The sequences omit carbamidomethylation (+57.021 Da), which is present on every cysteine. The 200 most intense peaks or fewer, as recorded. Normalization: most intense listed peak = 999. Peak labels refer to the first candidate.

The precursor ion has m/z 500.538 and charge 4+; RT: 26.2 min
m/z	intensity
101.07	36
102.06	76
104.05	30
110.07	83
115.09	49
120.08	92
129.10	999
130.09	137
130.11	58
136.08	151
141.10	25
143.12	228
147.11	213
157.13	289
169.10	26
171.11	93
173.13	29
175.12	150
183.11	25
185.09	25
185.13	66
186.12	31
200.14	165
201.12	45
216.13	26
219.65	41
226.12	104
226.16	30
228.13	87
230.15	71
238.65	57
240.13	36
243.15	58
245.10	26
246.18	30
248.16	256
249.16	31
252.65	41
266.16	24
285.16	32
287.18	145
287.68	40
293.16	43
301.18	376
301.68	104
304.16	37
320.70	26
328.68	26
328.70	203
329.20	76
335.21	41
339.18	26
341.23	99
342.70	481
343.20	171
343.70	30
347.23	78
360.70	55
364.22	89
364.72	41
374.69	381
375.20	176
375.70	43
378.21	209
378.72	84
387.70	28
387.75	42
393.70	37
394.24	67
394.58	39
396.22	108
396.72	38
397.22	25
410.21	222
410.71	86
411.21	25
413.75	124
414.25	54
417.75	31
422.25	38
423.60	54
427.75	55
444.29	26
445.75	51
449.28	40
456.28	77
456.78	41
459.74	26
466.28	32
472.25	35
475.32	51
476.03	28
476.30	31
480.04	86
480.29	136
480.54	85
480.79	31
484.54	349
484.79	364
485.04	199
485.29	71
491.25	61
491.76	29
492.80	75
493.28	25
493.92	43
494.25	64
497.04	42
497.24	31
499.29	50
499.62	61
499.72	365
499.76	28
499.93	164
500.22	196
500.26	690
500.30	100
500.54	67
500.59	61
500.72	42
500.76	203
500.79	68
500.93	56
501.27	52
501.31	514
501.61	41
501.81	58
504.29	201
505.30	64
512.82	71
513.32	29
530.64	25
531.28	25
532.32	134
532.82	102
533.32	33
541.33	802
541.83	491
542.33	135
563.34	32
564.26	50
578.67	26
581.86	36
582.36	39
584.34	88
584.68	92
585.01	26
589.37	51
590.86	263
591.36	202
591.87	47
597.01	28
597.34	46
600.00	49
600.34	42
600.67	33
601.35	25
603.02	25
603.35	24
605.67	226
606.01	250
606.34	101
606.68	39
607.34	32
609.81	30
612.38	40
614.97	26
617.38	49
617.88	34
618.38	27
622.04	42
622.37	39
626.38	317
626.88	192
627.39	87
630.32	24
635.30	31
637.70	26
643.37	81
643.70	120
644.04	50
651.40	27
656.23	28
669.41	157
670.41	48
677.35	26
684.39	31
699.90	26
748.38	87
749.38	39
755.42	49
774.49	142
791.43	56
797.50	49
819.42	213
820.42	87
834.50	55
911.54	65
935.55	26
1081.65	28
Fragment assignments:
mz,ion
147.11,y1 +K
248.16,y2 +T
347.23,y3 +V
475.32,y4 +K
612.38,y5 +H
669.41,y6 +G
335.21,y6 2+
797.50,y7 +K
911.54,y8 +N
456.28,y8 2+
512.82,y9 2+ +L
1081.65,y10 +G
541.33,y10 2+
590.86,y11 2+ +V
394.24,y11 3+
626.38,y12 2+ +A
699.90,y13 2+ +M[+15.9949]
605.67,y16 3+ +RYP
643.37,y17 3+ +L
185.13,b2 +AL
341.23,b3 +R
504.29,b4 +Y
252.65,b4 2+
601.35,b5 +P
301.18,b5 2+
748.38,b6 +M[+15.9949]
374.69,b6 2+
819.42,b7 +A
410.21,b7 2+
459.74,b8 2+ +V
129.10,y1-H2O
130.09,y1-NH3
230.15,y2-H2O
651.40,y6-H2O
532.32,y10-H2O 2+
581.86,y11-H2O 2+
617.38,y12-H2O 2+
684.39,b6-CH4SO
755.42,b7-CH4SO
157.13,a2
476.30,a4
791.43,a7
484.54,p-CH4SO 4+
500.54,p 4+
143.12,internal-AV-CO
171.11,internal-AV
173.13,internal-VT-CO
183.11,internal-VT-H2O
186.12,internal-KG
200.14,internal-LN-CO
201.12,internal-VT
228.13,internal-LN
243.15,internal-NK
245.10,internal-PM[+15.9949]
266.16,internal-HK
285.16,internal-GLN
422.25,internal-GHKV
466.28,internal-HKVT
564.26,internal-RYPM[+15.9949]
104.05,imm(M)
110.07,imm(H)
136.08,imm(Y)
130.11,y1-H2O isotope
249.16,y2 isotope
301.68,b5 2+ isotope
375.20,b6 2+ isotope
375.70,b6 2+ 2nd isotope
394.58,y11 3+ isotope
410.71,b7 2+ isotope
411.21,b7 2+ 2nd isotope
456.78,y8 2+ isotope
484.79,p-CH4SO 4+ isotope
485.04,p-CH4SO 4+ 2nd isotope
485.29,p-CH4SO 4+ 3rd isotope
505.30,b4 isotope
513.32,y9 2+ isotope
532.82,y10-H2O 2+ isotope
533.32,y10-H2O 2+ 2nd isotope
541.83,y10 2+ isotope
542.33,y10 2+ 2nd isotope
582.36,y11-H2O 2+ isotope
591.36,y11 2+ isotope
591.87,y11 2+ 2nd isotope
606.01,y16 3+ isotope
606.34,y16 3+ 2nd isotope
606.68,y16 3+ 3rd isotope
617.88,y12-H2O 2+ isotope
618.38,y12-H2O 2+ 2nd isotope
626.88,y12 2+ isotope
627.39,y12 2+ 2nd isotope
643.70,y17 3+ isotope
644.04,y17 3+ 2nd isotope
670.41,y6 isotope
749.38,b6 isotope
820.42,b7 isotope
Peptide: ALRYPM[+15.9949]AVGLNKGHKVTK
How sure: secure
Modified residues: oxidation on M6
Chemical formula: C89H151N27O23S
Protein: Large ribosomal subunit protein eL36 (RPL36, Q9Y3U8)
Location: 2-19
Precursor neutral mass: 1998.123 Da

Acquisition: Organism of origin: Homo sapiens. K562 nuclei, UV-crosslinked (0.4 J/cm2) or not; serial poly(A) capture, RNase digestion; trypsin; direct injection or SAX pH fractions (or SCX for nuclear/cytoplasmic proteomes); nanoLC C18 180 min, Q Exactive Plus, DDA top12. Sample conditions: strain: K562; material: cytoplasmic fraction; extract: total protein; method: nanoLC-MS/MS Q Exactive Plus, data-dependent; fraction: unfractionated. Proteolytic enzyme: trypsin. Which fragmentation method? HCD.